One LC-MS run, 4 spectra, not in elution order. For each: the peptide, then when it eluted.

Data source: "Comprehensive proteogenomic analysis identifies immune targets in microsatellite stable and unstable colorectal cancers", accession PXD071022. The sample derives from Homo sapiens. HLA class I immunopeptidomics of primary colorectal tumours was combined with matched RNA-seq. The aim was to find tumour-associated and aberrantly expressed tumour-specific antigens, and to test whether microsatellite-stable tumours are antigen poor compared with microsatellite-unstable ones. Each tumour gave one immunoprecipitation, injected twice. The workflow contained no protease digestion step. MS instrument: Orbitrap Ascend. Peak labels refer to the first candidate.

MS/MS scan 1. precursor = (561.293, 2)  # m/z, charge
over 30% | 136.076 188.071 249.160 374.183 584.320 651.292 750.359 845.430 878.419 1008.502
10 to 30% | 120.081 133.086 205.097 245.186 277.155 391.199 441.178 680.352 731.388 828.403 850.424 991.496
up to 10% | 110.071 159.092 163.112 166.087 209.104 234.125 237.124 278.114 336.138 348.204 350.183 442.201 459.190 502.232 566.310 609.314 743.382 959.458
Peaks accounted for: 110.071 (imm H), 120.081 (imm F), 136.076 (imm Y), 166.087 (y1), 209.104 (HA internal), 237.124 (y2), 249.160 (a2), 277.155 (b2), 278.114 (YN internal), 348.204 (PIH internal), 374.183 (y3), 391.199 (b3), 584.320 (y5), 731.388 (y6), 828.403 (y7-NH3), 845.430 (y7), 1008.502 (y8)
Proposed sequence: IYNFPIHAF [99%]
Elution time: 103.4 minutes

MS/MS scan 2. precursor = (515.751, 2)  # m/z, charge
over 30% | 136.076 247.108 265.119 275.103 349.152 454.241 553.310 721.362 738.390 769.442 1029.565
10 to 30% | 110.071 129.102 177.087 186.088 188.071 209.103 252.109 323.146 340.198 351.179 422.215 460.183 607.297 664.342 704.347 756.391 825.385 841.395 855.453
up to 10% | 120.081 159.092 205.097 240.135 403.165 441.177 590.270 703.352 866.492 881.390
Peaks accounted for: 110.071 (imm H), 136.076 (imm Y), 186.088 (GQ internal), 209.103 (HA internal), 252.109 (NH internal), 265.119 (a2), 275.103 (b2-H2O), 323.146 (NHA internal), 340.198 (y3), 349.152 (YGQ internal), 351.179 (VNH internal), 422.215 (VNHA internal), 454.241 (y4), 460.183 (b4-H2O), 553.310 (y5), 664.342 (y6-NH3), 721.362 (y7-NH3), 738.390 (y7), 881.390 (b8-H2O)
Proposed sequence: EYGQVNHAL [99%]
Elution time: 41.1 minutes

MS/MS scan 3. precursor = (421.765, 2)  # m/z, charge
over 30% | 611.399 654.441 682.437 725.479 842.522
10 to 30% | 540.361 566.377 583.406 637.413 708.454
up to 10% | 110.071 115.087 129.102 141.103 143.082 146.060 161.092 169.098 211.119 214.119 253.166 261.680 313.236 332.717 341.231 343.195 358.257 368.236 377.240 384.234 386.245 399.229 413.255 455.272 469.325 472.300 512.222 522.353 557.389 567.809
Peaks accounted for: 143.082 (y2-H2O), 161.092 (y2), 211.119 (b2-NH3), 214.119 (y3-H2O), 261.680 (b5-H2O^2), 313.236 (a3), 332.717 (b7-H2O^2), 341.231 (b3), 368.236 (b8-H2O^2), 377.240 (b8^2), 413.255 (precursor-NH3^2), 469.325 (b4), 522.353 (b5-H2O), 540.361 (b5), 583.406 (a6), 611.399 (b6), 654.441 (a7), 682.437 (b7), 842.522 (precursor)
Proposed sequence: RALKAAAAA [99%]
Elution time: 13.4 minutes

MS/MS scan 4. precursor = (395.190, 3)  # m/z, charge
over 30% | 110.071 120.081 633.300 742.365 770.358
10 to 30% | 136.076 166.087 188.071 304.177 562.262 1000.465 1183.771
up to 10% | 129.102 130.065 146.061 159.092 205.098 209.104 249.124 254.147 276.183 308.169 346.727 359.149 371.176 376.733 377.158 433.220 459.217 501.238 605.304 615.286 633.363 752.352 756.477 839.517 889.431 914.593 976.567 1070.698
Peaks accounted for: 110.071 (imm H), 120.081 (imm F), 166.087 (y1), 209.104 (AH internal), 249.124 (y2-H2O), 276.183 (a2), 304.177 (b2), 433.220 (b3), 459.217 (b7^2), 562.262 (b4), 605.304 (a5), 615.286 (b5-H2O), 633.300 (b5), 742.365 (a6), 752.352 (b6-H2O), 770.358 (b6), 1000.465 (b8-H2O)
Proposed sequence: RFEEAHFTF [99%]
Elution time: 76.5 minutes